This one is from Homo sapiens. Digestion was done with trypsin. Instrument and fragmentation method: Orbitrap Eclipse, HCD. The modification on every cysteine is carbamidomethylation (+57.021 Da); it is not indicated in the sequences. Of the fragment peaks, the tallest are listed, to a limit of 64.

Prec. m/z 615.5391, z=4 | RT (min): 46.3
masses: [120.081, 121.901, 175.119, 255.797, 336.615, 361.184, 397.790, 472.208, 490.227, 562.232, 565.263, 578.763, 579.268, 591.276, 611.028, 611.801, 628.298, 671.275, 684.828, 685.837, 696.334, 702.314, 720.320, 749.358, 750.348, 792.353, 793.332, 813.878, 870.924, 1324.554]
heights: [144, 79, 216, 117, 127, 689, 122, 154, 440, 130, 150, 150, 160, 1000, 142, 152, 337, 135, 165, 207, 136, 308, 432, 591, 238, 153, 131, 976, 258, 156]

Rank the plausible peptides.
VNSCVKSDEHVLEELETEGER, 99%

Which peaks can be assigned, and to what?
y1 +R	175.119
y3 +GE	361.184
y4 +E	490.227
y5 +T	591.276
y6 +E	720.320
b10 2+	578.763
b11 2+ +V	628.298
b12 2+ +L	684.828
b13 2+ +E	749.358
b14 2+ +E	813.878
y6-H2O	702.314
b10 2+ 13C	579.268

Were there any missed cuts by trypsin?
1 altogether: after K6.

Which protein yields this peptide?
RNA-binding protein 41 (RBM41, Q96IZ5), residues 4 to 24.